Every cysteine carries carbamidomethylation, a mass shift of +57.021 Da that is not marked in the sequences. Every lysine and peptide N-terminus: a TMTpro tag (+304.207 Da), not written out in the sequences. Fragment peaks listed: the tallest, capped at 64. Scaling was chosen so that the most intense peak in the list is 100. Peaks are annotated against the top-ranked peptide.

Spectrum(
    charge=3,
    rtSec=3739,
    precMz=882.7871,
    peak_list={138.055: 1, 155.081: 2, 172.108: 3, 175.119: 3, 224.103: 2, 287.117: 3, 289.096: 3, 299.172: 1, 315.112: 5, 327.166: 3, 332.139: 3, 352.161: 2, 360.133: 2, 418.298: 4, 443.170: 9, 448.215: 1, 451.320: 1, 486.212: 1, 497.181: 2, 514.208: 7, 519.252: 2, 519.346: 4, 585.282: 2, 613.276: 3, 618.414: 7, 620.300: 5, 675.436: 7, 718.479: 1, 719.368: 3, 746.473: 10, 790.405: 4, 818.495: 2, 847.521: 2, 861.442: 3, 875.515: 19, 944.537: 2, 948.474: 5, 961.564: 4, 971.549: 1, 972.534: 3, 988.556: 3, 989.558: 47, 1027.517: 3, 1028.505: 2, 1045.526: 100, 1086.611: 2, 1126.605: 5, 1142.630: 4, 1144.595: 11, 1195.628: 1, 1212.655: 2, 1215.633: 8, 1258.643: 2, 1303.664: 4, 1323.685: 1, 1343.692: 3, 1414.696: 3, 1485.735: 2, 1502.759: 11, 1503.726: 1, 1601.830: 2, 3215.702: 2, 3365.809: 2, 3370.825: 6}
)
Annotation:
175.119	y1 +R
448.215	y4 +SGE
519.252	y5 +A
620.300	y6 +T
719.368	y7 +V
790.405	y8 +A
861.442	y9 +A
948.474	y10 +S
1045.526	y11 +P
1144.595	y12 +V
1215.633	y13 +A
1343.692	y14 +Q
1503.726	y15 +C
418.298	b1 +L
519.346	b2 +T
618.414	b3 +V
675.436	b4 +G
746.473	b5 +A
875.515	b6 +E
989.558	b7 +N
1086.611	b8 +P
1303.664	b10 +GC
1502.759	b12 +QA
1601.830	b13 +V
1027.517	y11-H2O
1028.505	y11-NH3
971.549	b7-H2O
972.534	b7-NH3
1126.605	b9-NH3
1414.696	b11-NH3
1485.735	b12-NH3
718.479	a5
847.521	a6
961.564	a7
1323.685	p²⁺
155.081	internal PG
289.096	internal CQ
299.172	internal QAV
315.112	internal PGC
327.166	internal PSAA
360.133	internal CQA
443.170	internal PGCQ
514.208	internal PGCQA
613.276	internal PGCQAV
Candidate sequences: {"LTVGAENPGCQAVPSAAVTASGER": "very high"}
PTMs: only the fixed ones
Bond coverage: 21 of 23
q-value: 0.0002
From protein: Multiple PDZ domain protein (Mpdz, O55164)
Position in protein: 1545-1568
Observed mass: 2645.339 Da
Residues whose order the peaks leave open: S21-E23

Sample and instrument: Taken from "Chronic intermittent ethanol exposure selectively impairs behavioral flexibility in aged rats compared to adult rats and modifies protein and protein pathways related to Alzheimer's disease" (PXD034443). This one is from Rattus norvegicus. Recorded for this sample: material: hippocampus; time: young adult (8 weeks old at start); tmt mix: ethanol gavage and water gavage rats; fraction: 22. The protease used was trypsin. The experiment used Q Exactive HF as its mass spectrometer.